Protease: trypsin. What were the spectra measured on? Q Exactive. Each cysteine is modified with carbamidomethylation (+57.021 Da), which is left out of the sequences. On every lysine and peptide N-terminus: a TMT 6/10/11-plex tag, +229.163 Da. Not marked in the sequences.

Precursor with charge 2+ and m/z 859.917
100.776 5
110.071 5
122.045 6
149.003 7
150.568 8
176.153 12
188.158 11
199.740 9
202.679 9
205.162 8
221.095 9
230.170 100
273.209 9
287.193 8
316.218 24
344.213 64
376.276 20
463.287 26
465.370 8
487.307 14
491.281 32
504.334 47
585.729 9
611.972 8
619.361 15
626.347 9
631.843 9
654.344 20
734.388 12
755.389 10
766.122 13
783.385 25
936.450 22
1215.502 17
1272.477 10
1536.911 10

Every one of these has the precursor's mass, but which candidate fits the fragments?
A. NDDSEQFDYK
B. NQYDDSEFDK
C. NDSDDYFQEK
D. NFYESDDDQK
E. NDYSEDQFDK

D (NFYESDDDQK). Count the b and y ions that match: 2 for A, 2 for B, 2 for C, 10 for D and 2 for E.

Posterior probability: 0.99
Fragment annotation: tag ion = 230.170; b1 = 344.213; y2 = 504.334; b2 = 491.281; a2 = 463.287; b4 = 783.385; a1 = 316.218; y6 = 936.450; y1 = 376.276; b3 = 654.344; b8 = 1215.502; y3 = 619.361; y2-NH3 = 487.307; y4 = 734.388; a4 = 755.389; a3 = 626.347